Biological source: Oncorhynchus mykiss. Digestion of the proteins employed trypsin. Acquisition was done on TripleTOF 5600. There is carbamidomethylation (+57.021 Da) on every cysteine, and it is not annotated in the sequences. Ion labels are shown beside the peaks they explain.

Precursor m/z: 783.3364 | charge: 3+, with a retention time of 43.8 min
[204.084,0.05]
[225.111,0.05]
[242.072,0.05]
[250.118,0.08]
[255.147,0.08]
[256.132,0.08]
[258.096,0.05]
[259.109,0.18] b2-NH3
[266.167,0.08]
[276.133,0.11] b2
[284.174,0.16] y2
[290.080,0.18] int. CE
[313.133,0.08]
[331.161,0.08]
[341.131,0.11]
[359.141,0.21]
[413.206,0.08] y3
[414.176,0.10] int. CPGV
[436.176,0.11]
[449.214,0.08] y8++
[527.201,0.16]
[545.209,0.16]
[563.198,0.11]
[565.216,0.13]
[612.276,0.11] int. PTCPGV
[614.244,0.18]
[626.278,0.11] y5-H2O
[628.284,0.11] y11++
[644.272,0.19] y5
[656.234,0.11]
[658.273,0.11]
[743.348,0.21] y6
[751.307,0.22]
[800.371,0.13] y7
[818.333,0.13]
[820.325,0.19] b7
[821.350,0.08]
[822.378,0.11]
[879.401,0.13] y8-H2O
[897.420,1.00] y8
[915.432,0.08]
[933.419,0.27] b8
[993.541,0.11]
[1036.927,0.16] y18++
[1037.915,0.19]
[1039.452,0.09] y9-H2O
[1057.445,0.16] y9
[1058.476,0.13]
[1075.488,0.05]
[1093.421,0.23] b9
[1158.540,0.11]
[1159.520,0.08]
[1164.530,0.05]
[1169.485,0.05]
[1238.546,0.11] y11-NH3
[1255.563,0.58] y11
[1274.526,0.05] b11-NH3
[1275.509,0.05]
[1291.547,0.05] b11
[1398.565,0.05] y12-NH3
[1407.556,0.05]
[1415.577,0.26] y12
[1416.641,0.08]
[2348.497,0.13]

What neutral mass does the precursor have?
Taking the proton mass 1.00728 off the m/z and then multiplying by 3 gives 2346.987 Da.

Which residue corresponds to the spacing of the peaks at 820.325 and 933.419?
The spacing of 113.094 matches leucine or isoleucine (L/I), whose residue mass is 113.084.

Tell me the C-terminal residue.
Lysine (K)

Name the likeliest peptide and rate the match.
#1 FQGPTCEICPTCPGVCAEHK (almost certain, 99%)

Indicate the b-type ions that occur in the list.
b2, b7, b8, b9 and b11.

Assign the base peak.
At m/z 897.420 the ion is y8, which denotes the last 8 residues (PGVCAEHK), charge 1+.

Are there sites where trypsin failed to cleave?
Missed cleavages: none.